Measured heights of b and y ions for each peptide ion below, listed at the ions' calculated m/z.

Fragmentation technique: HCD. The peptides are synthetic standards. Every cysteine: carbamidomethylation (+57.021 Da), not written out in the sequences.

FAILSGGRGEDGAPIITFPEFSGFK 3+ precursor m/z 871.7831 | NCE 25
147.113|5.7 (y1)
219.113|21.9 (b2)
332.197|32.8 (b3)
406.203|10.7 (y7 2+)
438.235|5.9 (y4)
445.281|6.0 (b4)
479.737|8.2 (y8 2+)
532.313|3.1 (b5)
580.788|7.8 (b12 2+)
585.303|4.3 (y5)
616.307|23.2 (b13 2+)
643.345|3.8 (y11 2+)
664.833|26.0 (b14 2+)
691.871|58.0 (y12 2+)
714.346|4.7 (y6)
721.375|36.0 (b15 2+)
727.390|5.7 (y13 2+)
777.917|14.4 (b16 2+)
811.398|100.0 (y7)
813.414|6.4 (y15 2+)
828.441|13.3 (b17 2+)
958.467|45.1 (y8)
988.521|14.6 (b10)
1041.518|14.9 (y20 2+)
1059.515|70.1 (y9)
1085.034|34.7 (y21 2+)
1103.548|10.0 (b11)
1141.576|25.8 (y22 2+)
1160.569|5.5 (b12)
1160.584|5.5 (b23 2+)
1172.599|43.7 (y10)
1198.118|8.0 (y23 2+)
1231.607|73.9 (b13)
1285.683|8.9 (y11)
1382.735|15.7 (y12)
1441.743|10.5 (b15)

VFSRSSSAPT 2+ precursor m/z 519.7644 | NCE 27
120.066|0.7 (y1)
217.118|100.0 (y2)
247.144|3.5 (b2)
288.155|3.2 (y3)
289.158|0.3 (b5 2+)
334.176|0.2 (b3)
375.187|0.2 (y4)
376.190|0.2 (b7 2+)
396.696|0.1 (y8 2+)
411.709|2.1 (b8 2+)
460.235|4.5 (b9 2+)
470.230|1.7 (y9 2+)
490.277|1.2 (b4)
549.251|0.1 (y6)
577.309|0.5 (b5)
664.341|1.2 (b6)
705.353|0.8 (y7)
751.373|5.0 (b7)
792.385|12.1 (y8)
822.410|78.0 (b8)
939.453|3.4 (y9)

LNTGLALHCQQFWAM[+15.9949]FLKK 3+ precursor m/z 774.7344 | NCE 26
147.113|8.9 (y1)
228.134|66.1 (b2)
275.208|6.2 (y2)
329.182|15.9 (b3)
386.203|7.1 (b4)
388.292|2.1 (y3)
470.260|4.4 (y7 2+)
499.287|2.3 (b5)
535.360|1.4 (y4)
543.794|2.2 (y8 2+)
554.782|1.4 (b10 2+)
570.325|1.9 (b6)
618.811|8.9 (b11 2+)
682.396|6.3 (y5)
692.346|4.4 (b12 2+)
751.868|5.1 (y11 2+)
753.433|28.5 (y6)
785.385|1.7 (b13 2+)
820.397|24.9 (y12 2+)
820.904|24.7 (b14 2+)
876.939|21.7 (y13 2+)
894.421|2.1 (b15 2+)
912.458|43.9 (y14 2+)
939.512|20.5 (y7)
969.000|19.2 (y15 2+)
997.511|57.0 (y16 2+)
1048.034|100.0 (y17 2+)
1086.580|11.4 (y8)
1088.545|4.0 (b18 2+)
1105.056|20.8 (y18 2+)
1236.615|2.4 (b11)

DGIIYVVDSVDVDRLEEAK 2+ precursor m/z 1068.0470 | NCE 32
147.113|9.5 (y1)
218.150|9.2 (y2)
286.140|100.0 (b3)
347.193|4.8 (y3)
399.224|42.3 (b4)
476.235|4.9 (y4)
562.287|35.2 (b5)
661.356|20.0 (b6)
737.873|6.5 (y13 2+)
745.420|17.2 (y6)
787.407|6.0 (y14 2+)
860.447|10.1 (y7)
868.939|14.2 (y15 2+)
925.481|14.4 (y16 2+)
959.516|18.2 (y8)
1074.543|15.0 (y9)
1173.611|6.4 (y10)
1260.643|34.0 (y11)
1375.670|45.4 (y12)
1474.738|54.4 (y13)
1573.807|26.7 (y14)

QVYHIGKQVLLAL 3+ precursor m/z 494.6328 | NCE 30
132.102|100.0 (y1)
203.139|72.1 (y2)
228.134|15.1 (b2)
316.223|2.8 (y3)
391.198|3.3 (b3)
413.732|3.2 (b7 2+)
477.761|4.4 (b8 2+)
527.296|4.8 (b9 2+)
528.257|4.7 (b4)
583.838|8.3 (b10 2+)
641.341|7.7 (b5)
698.362|13.6 (b6)
826.457|7.8 (b7)
841.551|1.8 (y8)
954.516|3.4 (b8)
1166.668|1.2 (b10)

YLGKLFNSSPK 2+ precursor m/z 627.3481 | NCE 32
147.113|8.8 (y1)
244.166|73.8 (y2)
277.155|33.7 (b2)
331.198|10.8 (y3)
334.176|8.3 (b3)
396.716|0.4 (y7 2+)
418.230|7.6 (y4)
418.737|0.6 (b7 2+)
460.764|13.9 (y8 2+)
462.271|6.5 (b4)
489.274|66.0 (y9 2+)
505.769|0.3 (b9 2+)
532.273|19.1 (y5)
545.816|45.3 (y10 2+)
575.355|14.4 (b5)
679.341|53.7 (y6)
722.424|4.2 (b6)
792.425|71.9 (y7)
836.466|1.9 (b7)
920.520|10.8 (y8)
923.499|2.3 (b8)
977.541|100.0 (y9)
1010.531|6.2 (b9)
1090.625|6.9 (y10)

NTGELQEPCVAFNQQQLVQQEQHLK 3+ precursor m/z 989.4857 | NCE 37
147.113|7.9 (y1)
216.098|100.0 (b2)
260.197|12.4 (y2)
273.119|20.1 (b3)
397.256|43.9 (y3)
402.162|50.6 (b4)
515.246|12.8 (b5)
525.314|18.1 (y4)
561.817|1.6 (y9 2+)
643.305|7.2 (b6)
654.357|25.2 (y5)
772.347|11.3 (b7)
782.416|21.6 (y6)
869.400|1.3 (b8)
910.474|32.0 (y7)
919.979|1.5 (y15 2+)
969.513|1.6 (y16 2+)
1009.543|31.3 (y8)
1029.431|2.2 (b9)
1098.055|5.2 (y18 2+)
1122.627|23.4 (y9)
1128.499|2.1 (b10)
1199.536|1.8 (b11)
1250.685|9.3 (y10)
1378.744|5.9 (y11)
1506.802|3.6 (y12)
1620.845|9.4 (y13)
1767.914|4.1 (y14)
1838.951|4.5 (y15)

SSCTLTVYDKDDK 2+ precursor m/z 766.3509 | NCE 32
147.113|11.3 (y1)
175.071|17.8 (b2)
262.140|35.9 (y2)
335.102|12.0 (b3)
377.167|18.4 (y3)
436.150|14.5 (b4)
505.262|35.8 (y4)
548.780|1.9 (y9 2+)
549.234|3.9 (b5)
599.304|2.5 (y10 2+)
620.289|30.1 (y5)
650.281|4.4 (b6)
679.319|15.4 (y11 2+)
722.835|4.6 (y12 2+)
749.350|3.3 (b7)
783.352|70.8 (y6)
882.420|42.7 (y7)
983.468|100.0 (y8)
1096.552|45.7 (y9)
1197.600|37.1 (y10)
1270.562|7.2 (b11)
1357.630|5.3 (y11)
1385.589|2.6 (b12)

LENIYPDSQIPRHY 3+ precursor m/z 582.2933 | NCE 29
182.081|2.9 (y1)
243.134|42.4 (b2)
286.651|3.1 (y4 2+)
319.140|3.9 (y2)
343.193|0.8 (y5 2+)
357.177|41.0 (b3)
407.222|0.5 (y6 2+)
450.738|7.6 (y7 2+)
470.261|6.9 (b4)
475.241|8.1 (y3)
508.251|4.5 (y8 2+)
556.778|100.0 (y9 2+)
572.294|56.9 (y4)
633.324|2.8 (b5)
638.309|79.5 (y10 2+)
685.378|9.9 (y5)
694.852|3.9 (y11 2+)
751.873|12.2 (y12 2+)
813.437|3.7 (y6)
816.394|3.4 (y13 2+)
900.469|11.1 (y7)
1015.496|7.4 (y8)
1060.495|0.5 (b9)
1112.548|41.5 (y9)
1275.612|7.6 (y10)

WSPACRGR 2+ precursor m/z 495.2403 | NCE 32
175.119|26.3 (y1)
232.140|4.8 (y2)
274.119|16.1 (b2)
358.685|100.0 (y6 2+)
402.201|40.9 (y7 2+)
548.272|4.1 (y4)
619.309|5.3 (y5)
716.362|32.3 (y6)
803.394|8.9 (y7)
815.362|7.1 (b7)

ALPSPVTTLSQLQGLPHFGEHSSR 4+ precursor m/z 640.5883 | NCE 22
185.128|33.2 (b2)
282.181|1.3 (b3)
351.834|0.9 (y9 3+)
369.213|3.1 (b4)
451.222|4.9 (y12 3+)
488.916|7.0 (y13 3+)
527.247|14.8 (y9 2+)
531.602|4.3 (y14 3+)
560.613|9.7 (y15 3+)
583.789|4.6 (y10 2+)
598.308|4.6 (y16 3+)
612.299|33.7 (y11 2+)
631.990|2.5 (y17 3+)
665.673|2.1 (y18 3+)
676.329|32.7 (y12 2+)
731.047|32.6 (y20 3+)
732.871|20.4 (y13 2+)
760.057|6.2 (y21 3+)
767.430|1.7 (b8)
792.408|100.0 (y22 3+)
796.900|6.2 (y14 2+)
840.416|12.3 (y15 2+)
880.514|1.3 (b9)
896.958|1.8 (y16 2+)
947.482|1.2 (y17 2+)
998.006|1.8 (y18 2+)
1095.604|1.4 (b11)
1096.066|2.3 (y20 2+)

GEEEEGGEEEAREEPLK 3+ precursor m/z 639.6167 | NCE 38
147.113|100.0 (y1)
187.071|62.7 (b2)
260.197|14.2 (y2)
316.114|20.8 (b3)
357.250|63.3 (y3)
421.740|9.4 (y7 2+)
550.783|18.5 (y9 2+)
643.815|18.9 (y11 2+)
672.326|63.8 (y12 2+)
736.847|21.1 (y13 2+)
771.436|7.5 (y6)
801.368|9.8 (y14 2+)
842.473|12.3 (y7)
971.516|10.9 (y8)
1100.558|11.2 (y9)